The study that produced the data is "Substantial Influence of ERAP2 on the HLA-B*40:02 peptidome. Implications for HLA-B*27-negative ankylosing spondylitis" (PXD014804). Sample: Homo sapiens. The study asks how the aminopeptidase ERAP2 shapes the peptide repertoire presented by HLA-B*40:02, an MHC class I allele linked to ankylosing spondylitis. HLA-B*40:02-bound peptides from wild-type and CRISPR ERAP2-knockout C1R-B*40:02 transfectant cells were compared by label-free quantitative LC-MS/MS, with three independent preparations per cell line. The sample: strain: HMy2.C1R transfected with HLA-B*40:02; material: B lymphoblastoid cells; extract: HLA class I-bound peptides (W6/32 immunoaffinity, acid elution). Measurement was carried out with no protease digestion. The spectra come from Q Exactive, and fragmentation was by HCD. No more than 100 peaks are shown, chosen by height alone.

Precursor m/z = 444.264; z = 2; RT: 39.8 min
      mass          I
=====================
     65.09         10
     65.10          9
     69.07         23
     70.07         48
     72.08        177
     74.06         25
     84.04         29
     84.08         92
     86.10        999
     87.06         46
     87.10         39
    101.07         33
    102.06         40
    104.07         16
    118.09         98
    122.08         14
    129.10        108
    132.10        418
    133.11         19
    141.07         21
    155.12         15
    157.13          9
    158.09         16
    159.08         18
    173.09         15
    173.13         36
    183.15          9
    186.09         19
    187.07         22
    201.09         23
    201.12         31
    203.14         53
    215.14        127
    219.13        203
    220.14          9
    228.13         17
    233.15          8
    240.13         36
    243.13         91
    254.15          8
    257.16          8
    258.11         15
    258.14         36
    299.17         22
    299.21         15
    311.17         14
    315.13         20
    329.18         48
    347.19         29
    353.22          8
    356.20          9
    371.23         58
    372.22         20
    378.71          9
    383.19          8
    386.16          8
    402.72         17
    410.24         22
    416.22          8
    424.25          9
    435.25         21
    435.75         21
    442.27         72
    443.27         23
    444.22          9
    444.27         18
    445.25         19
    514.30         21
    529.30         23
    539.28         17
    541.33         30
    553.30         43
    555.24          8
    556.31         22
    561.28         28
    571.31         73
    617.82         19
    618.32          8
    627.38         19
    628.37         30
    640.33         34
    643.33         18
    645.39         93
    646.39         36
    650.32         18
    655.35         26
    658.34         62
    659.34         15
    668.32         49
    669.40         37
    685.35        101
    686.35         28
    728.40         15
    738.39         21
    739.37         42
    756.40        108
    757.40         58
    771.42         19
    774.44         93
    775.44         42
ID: IEKAVQSL (99%)
Modifications: none
Chemical formula: C39H70N10O13
Theoretical neutral mass: 886.5124 Da
Share of listed intensity explained: 61%
Backbone bonds with an ion: 7 of 7
Protein match: Actin-related protein 2/3 complex subunit 5 (ARPC5, O15511)
Residues: 91-98
Neutral mass: 886.513 Da
Explained peaks: imm V 72.08 | imm E-H2O 84.04 | imm K-NH3 84.08 | imm L/I 86.10 | imm L/I 13C 87.10 | imm Q 101.07 | imm E 102.06 | y1 132.10 | y1 13C 133.11 | y2-H2O 201.12 | a2 215.14 | y2 219.13 | y2 13C 220.14 | int VQ 228.13 | int EK-H2O 240.13 | b2 243.13 | int EK 258.14 | int AVQ 299.17 | int KAV 299.21 | y3-H2O 329.18 | y3 347.19 | b3-H2O 353.22 | b3 371.23 | b7++ 378.71 | b4-H2O 424.25 | parent-NH3++ 435.75 | b4 442.27 | b4 13C 443.27 | y6-H2O 627.38 | y6 645.39 | y7 774.44 | y7 13C 775.44